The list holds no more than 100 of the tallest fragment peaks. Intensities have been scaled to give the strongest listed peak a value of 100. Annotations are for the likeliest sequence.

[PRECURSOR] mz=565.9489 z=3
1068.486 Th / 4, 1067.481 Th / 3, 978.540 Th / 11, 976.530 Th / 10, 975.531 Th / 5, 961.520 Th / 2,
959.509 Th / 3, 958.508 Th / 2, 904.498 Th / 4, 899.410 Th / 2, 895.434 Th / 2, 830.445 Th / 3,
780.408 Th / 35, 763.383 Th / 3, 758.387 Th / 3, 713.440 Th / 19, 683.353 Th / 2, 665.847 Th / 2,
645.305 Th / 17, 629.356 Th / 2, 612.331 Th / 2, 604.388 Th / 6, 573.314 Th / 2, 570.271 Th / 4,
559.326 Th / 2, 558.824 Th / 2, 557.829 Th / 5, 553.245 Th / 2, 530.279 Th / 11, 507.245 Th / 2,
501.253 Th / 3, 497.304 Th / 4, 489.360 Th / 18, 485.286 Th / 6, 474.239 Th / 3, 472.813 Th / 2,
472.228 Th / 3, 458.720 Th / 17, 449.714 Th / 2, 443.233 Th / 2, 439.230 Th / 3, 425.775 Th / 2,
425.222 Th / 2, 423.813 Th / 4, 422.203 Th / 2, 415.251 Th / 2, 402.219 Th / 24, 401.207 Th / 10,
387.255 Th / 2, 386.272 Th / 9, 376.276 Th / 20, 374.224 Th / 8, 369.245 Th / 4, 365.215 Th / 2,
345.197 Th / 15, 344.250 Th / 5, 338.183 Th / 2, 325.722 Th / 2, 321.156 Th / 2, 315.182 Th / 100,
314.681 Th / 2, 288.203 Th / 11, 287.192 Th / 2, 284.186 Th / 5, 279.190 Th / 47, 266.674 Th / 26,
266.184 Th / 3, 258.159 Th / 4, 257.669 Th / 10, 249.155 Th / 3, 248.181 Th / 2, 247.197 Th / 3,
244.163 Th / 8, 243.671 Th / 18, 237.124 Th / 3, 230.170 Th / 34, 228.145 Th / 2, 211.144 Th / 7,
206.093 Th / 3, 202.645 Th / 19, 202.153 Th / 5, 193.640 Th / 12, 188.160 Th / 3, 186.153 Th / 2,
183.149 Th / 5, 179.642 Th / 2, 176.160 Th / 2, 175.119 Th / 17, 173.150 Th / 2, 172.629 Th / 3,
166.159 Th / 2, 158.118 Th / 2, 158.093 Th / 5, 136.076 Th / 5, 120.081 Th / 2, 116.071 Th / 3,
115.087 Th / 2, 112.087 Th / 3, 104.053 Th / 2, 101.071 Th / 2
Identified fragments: y1 +R 175.119; y2 +Y 338.183; y3 +T 439.230; y4 +M 570.271; y5 +L 683.353; y6 +P 780.408; y7 +D 895.434; y9 +GD 1067.481; b1 +[TMT6plex]-R 386.272; b1²⁺ 193.640; b2²⁺ +Q 257.669; b3 +N[Deamidated] 629.356; b3²⁺ 315.182; b5²⁺ +GD 401.207; b6²⁺ +D 458.720; b7²⁺ +P 507.245; y1-NH3 158.093; y2-NH3 321.156; y3-NH3 422.203; y4-NH3 553.245; y6-NH3 763.383; b2-NH3 497.304; b2-NH3²⁺ 249.155; b3-NH3 612.331; b6-NH3 899.410; b6-H2O²⁺ 449.714; int PLMT 443.233; Q immonium 101.071; M immonium 104.053; R-NH3 immonium 112.087; Y immonium 136.076; intact tag 230.170; y9 M+1 1068.486
Hits:
- [TMT6plex]-RQN[Deamidated]GDDPLMTYR [confident]
Modified residues: a TMT 6/10/11-plex tag on the N-terminus and deamidation on N3; Formula: C68[13C]4H115N20[15N]O24S; Share of listed intensity explained: 42%; Bonds covered: 10 of 11; From protein: Prelamin-A/C (Lmna, P48678); Location: 471-482; Protein's organism: Mus musculus; Observed mass: 1694.825 Da

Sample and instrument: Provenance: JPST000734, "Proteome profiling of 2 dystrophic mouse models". The material is from Mus musculus. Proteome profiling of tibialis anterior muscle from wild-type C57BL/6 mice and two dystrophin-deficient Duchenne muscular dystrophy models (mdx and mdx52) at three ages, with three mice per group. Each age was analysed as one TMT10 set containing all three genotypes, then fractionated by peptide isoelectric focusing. Experimental condition: strain: C57BL/6 background; material: tibialis anterior muscle; health: mixed: healthy and Duchenne muscular dystrophy models; multiplexed genotypes: wild type, mdx, mdx52 (3 mice each); fraction: IEF fraction 28. The proteins had been digested by trypsin. Acquisition details: instrument Q Exactive, fragmentation HCD.